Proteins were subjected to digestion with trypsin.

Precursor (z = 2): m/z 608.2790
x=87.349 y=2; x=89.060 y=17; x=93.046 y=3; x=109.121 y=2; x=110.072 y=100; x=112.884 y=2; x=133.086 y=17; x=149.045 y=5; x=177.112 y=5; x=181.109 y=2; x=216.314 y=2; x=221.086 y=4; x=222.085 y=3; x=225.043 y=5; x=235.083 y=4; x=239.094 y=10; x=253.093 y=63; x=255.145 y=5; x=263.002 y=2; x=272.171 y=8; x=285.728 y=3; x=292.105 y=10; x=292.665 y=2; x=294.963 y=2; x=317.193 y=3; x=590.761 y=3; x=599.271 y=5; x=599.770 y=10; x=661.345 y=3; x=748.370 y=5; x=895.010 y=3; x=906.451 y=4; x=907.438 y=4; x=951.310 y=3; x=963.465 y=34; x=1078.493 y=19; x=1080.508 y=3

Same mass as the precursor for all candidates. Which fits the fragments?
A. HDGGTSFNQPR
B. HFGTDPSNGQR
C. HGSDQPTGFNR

A
Matches among the b and y ions: 7 for A, 1 for B and 1 for C.

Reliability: 0.99
Ion assignments: 110.072 = imm(H) | 253.093 = b(2) | 963.465 = y(9) | 1078.493 = y(10) | 292.105 = b(3)-H2O | 599.770 = precursor-NH3^2 | 272.171 = y(2) | 748.370 = y(6) | 599.271 = precursor-H2O^2 | 255.145 = y(2)-NH3 | 906.451 = y(8) | 235.083 = b(2)-H2O | 661.345 = y(5)